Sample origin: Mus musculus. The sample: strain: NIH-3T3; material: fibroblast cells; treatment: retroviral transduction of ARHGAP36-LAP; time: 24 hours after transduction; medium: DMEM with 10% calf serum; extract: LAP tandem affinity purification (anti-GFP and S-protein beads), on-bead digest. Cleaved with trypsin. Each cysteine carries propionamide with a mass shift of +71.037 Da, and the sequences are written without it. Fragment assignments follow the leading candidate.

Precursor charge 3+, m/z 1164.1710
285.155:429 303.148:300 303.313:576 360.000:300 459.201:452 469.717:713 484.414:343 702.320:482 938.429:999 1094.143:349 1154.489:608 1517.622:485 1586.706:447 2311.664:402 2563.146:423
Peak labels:
938.429: y8
469.717: y8^2
1154.489: y10 +TD
1586.706: y14
285.155: b3 +NVA
459.201: b4 +C
702.320: b6 +KN[Deamidated]
303.148: internal CK
Proposed peptide: NVACKN[Deamidated]GQTNCYQSYSTMSITDCRETGSSK, 55%